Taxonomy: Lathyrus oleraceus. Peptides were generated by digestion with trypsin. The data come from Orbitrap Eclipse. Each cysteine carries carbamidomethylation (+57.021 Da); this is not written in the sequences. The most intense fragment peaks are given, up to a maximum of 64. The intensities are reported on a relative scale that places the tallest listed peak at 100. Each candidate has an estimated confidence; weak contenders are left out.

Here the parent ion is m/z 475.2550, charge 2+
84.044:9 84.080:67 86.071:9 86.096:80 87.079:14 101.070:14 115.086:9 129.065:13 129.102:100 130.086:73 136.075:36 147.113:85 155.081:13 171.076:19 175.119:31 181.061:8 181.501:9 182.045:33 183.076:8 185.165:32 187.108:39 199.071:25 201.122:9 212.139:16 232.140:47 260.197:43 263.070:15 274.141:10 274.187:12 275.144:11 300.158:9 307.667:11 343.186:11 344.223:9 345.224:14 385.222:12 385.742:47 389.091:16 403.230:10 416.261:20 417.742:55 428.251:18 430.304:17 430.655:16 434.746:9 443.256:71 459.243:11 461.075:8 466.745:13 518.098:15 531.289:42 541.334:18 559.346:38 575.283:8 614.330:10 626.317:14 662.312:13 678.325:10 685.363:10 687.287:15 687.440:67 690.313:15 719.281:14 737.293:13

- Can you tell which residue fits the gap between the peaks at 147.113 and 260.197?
  They sit 113.084 apart, and that matches leucine or isoleucine (L/I) (residue mass 113.084).

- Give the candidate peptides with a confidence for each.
  DM(ox)KEGIIK (near certain)

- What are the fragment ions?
  147.113 -> y1 | 260.197 -> y2 | 430.304 -> y4 | 559.346 -> y5 | 687.440 -> y6 | 344.223 -> y6++ | 417.742 -> y7++ | 263.070 -> b2 | 690.313 -> b6 | 129.102 -> y1-H2O | 130.086 -> y1-NH3 | 541.334 -> y5-H2O | 385.742 -> y7-CH4SO++ | 199.071 -> b2-CH4SO | 626.317 -> b6-CH4SO | 443.256 -> prec-CH4SO++ | 466.745 -> prec-NH3++ | 300.158 -> EGI internal | 428.251 -> KEGI internal | 84.044 -> Imm-E-H2O | 84.080 -> Imm-K-NH3 | 86.096 -> Imm-L/I

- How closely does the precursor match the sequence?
  The m/z should be 475.2548 in theory, so the error is +0.5 ppm.